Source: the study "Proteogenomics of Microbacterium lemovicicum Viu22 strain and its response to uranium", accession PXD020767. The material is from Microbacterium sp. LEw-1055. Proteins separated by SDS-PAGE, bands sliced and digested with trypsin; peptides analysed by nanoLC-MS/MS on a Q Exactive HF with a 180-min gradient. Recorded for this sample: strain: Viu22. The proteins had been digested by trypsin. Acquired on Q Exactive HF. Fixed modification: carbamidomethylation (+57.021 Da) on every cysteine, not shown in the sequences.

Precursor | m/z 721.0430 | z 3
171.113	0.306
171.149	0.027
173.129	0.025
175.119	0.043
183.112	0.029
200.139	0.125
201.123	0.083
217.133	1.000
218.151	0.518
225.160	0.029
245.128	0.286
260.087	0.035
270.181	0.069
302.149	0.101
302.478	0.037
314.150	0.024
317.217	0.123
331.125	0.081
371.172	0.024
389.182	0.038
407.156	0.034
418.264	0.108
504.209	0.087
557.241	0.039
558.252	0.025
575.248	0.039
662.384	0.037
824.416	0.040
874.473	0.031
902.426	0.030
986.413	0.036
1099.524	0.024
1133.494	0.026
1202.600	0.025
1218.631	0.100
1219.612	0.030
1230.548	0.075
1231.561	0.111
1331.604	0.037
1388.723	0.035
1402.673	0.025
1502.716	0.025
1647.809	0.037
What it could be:
- LGVPFGSDAVGMRPDLMTVAK (prob. 99%)
Modifications: none
Calculated mass: 2160.1071 Da
Mass error: +0.0 ppm
Explained intensity: 50%
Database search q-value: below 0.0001
Stretches of unproven order: L1-G2, P4-F5, G6-D8, A9-V10, G11-R13, P14-D15, L16-M17, A20-K21
Explained peaks: 218.15 [y2]; 317.22 [y3]; 418.26 [y4]; 662.38 [y6]; 874.47 [y8]; 1218.63 [y11]; 1388.72 [y13]; 1647.81 [y16]; 824.42 [y16 2+]; 171.11 [b2]; 270.18 [b3]; 200.14 [y2-H2O]; 201.12 [y2-NH3]; 260.09 [internal-GSD]; 302.15 [internal-PFG]; 331.13 [internal-GSDA]; 389.18 [internal-PFGS]; 407.16 [internal-FGSD]; 504.21 [internal-PFGSD]; 575.25 [internal-PFGSDA]